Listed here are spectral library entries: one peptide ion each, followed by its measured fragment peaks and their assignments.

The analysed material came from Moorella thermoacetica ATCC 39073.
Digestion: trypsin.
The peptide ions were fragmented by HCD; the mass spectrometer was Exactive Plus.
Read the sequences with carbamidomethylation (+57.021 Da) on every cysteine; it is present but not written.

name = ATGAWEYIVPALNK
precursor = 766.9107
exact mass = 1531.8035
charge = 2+
mz;Height;assignment
110.072;0.11;
120.081;0.31;
129.102;0.30;y1-H2O
136.076;0.26;imm Y
143.118;0.06;
145.097;0.07;a2
147.113;0.10;y1
155.081;0.08;b2-H2O
157.133;0.08;int AL-CO
159.091;0.29;imm W
169.097;0.11;int PA
173.092;0.08;b2
173.128;0.07;
175.119;0.14;
183.149;0.07;
185.128;0.09;int AL
201.123;0.09;
212.103;0.32;b3-H2O
226.118;0.06;
230.112;0.14;b3
233.165;0.09;
261.156;0.20;y2
273.155;0.15;a4
276.166;0.10;
282.181;0.10;int PAL
301.150;0.15;b4
316.128;0.09;int WE
374.240;0.10;y3
396.224;0.08;int PALN
397.207;0.06;
459.233;0.07;a5
487.228;0.09;b5
525.304;0.09;y5-NH3
542.330;1.00;y5
616.267;0.06;b6
641.398;0.24;y6
754.482;0.15;y7
917.547;0.22;y8
1046.586;0.16;y9
1232.669;0.09;y10
Reliability: 0.99